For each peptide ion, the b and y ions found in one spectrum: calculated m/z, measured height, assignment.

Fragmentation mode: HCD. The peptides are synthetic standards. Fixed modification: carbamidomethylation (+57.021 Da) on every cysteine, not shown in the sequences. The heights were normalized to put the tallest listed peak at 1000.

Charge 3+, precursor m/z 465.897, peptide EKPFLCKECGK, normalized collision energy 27
204.134 → 20 = y_2
364.165 → 30 = y_3
391.170 → 40 = y_6 2+
447.712 → 50 = y_7 2+
493.208 → 50 = y_4
521.246 → 90 = y_8 2+
569.773 → 1000 = y_9 2+
621.302 → 40 = y_5
625.289 → 30 = b_10 2+
781.333 → 50 = y_6
894.417 → 60 = y_7
1041.486 → 20 = y_8

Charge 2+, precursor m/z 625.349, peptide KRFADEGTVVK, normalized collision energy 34
147.113 → 800 = y_1
246.181 → 720 = y_2
285.203 → 60 = b_2
309.672 → 30 = b_5 2+
345.250 → 110 = y_3
374.193 → 40 = b_6 2+
402.704 → 50 = b_7 2+
446.297 → 30 = y_4
453.227 → 470 = b_8 2+
502.762 → 380 = b_9 2+
503.319 → 50 = y_5
552.296 → 130 = b_10 2+
561.301 → 30 = y_10 2+
618.336 → 610 = b_5
632.361 → 200 = y_6
747.388 → 210 = y_7
804.400 → 170 = b_7
905.448 → 640 = b_8
965.494 → 90 = y_9
1004.516 → 1000 = b_9
1103.584 → 410 = b_10
1121.595 → 60 = y_10

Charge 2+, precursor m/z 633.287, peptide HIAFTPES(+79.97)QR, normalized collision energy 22
175.119 → 50 = y_1
251.150 → 1000 = b_2
303.178 → 150 = y_2
322.187 → 150 = b_3
469.256 → 120 = b_4
564.758 → 40 = y_9 2+
570.303 → 140 = b_5
696.271 → 190 = y_5
796.399 → 40 = b_7
797.319 → 140 = y_6
944.387 → 180 = y_7
1015.424 → 850 = y_8
1128.509 → 80 = y_9

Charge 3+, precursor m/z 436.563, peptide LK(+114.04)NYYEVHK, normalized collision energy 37
142.589 → 10 = y_2 2+
147.113 → 190 = y_1
192.124 → 20 = y_3 2+
284.172 → 1000 = y_2
338.177 → 30 = y_5 2+
356.229 → 140 = b_2
383.240 → 350 = y_3
419.708 → 10 = y_6 2+
463.224 → 60 = b_6 2+
470.272 → 280 = b_3
476.730 → 10 = y_7 2+
512.283 → 460 = y_4
633.336 → 80 = b_4
675.346 → 300 = y_5
838.409 → 80 = y_6
952.452 → 80 = y_7